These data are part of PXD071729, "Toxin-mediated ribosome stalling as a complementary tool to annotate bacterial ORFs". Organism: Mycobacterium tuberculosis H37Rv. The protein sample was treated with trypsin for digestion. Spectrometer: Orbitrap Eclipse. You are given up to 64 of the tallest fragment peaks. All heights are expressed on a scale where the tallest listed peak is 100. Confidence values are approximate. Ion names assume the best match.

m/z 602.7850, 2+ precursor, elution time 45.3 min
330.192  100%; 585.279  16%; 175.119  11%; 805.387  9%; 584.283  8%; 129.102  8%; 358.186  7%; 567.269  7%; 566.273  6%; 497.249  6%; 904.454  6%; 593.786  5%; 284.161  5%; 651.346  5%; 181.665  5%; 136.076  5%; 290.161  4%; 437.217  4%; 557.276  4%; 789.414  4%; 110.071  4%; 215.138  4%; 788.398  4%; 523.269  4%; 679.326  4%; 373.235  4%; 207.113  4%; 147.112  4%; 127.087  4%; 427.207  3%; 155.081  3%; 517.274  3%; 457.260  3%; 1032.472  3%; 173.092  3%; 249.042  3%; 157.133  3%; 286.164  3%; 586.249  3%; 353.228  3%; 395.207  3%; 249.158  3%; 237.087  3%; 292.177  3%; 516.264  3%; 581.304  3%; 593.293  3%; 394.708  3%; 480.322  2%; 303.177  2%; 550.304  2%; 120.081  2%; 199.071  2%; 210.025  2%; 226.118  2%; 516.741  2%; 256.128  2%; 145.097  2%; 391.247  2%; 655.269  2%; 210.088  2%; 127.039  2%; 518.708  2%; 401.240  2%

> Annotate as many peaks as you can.
y1+ +R = 175.12 | y3+ +FD = 437.22 | y4+ +I = 550.30 | y5+ +T = 651.35 | y6+ +H = 788.40 | y6++ = 394.71 | y8+ +ED = 1032.47 | y8++ = 516.74 | y9++ +T = 567.27 | b2+ +AT = 173.09 | b6+ = 655.27 | b2-H2O+ = 155.08 | a2+ = 145.10 | prec-H2O++ = 593.79 | immonium H = 110.07 | immonium F = 120.08

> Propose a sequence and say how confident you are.
1. ATEDHTIFDR: almost certain, 99%

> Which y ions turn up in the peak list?
y1, y3, y4, y5, y6, y8 and y9.